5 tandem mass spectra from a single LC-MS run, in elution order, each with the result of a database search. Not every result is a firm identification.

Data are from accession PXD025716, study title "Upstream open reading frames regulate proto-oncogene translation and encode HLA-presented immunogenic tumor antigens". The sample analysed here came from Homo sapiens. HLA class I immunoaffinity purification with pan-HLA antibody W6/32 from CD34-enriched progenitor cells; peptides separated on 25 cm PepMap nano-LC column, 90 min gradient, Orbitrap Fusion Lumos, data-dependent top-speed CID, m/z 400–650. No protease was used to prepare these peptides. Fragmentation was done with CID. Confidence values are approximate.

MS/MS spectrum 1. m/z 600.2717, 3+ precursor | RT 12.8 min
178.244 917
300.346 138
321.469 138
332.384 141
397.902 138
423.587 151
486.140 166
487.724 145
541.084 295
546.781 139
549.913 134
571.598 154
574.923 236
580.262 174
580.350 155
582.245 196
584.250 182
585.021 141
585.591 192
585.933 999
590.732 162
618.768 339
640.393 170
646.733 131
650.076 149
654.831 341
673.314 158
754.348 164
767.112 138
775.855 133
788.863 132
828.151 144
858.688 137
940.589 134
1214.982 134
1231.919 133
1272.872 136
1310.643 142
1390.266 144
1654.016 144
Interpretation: unassigned

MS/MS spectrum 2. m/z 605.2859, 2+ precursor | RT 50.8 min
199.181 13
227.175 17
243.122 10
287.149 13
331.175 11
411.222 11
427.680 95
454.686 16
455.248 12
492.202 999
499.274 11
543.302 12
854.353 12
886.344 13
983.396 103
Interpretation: unknown

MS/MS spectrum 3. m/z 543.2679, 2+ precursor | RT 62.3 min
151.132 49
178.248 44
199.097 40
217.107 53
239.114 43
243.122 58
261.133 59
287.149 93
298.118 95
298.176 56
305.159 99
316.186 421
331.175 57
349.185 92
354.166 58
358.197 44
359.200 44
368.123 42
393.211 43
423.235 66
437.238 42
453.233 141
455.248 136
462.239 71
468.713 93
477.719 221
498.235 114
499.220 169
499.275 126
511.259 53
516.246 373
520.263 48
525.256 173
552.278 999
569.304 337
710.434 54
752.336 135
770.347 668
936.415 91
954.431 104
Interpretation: unidentified

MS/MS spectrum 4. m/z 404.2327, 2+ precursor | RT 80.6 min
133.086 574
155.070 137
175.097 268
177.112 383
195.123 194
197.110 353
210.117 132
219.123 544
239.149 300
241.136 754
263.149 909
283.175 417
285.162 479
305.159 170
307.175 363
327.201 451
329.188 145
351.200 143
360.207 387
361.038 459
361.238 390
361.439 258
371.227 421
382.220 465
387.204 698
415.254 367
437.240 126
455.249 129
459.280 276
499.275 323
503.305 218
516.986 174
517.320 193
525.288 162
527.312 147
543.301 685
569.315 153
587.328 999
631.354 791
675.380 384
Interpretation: none found

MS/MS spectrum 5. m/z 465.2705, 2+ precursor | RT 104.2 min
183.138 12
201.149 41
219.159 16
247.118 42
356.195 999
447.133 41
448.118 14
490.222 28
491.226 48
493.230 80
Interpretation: no confident match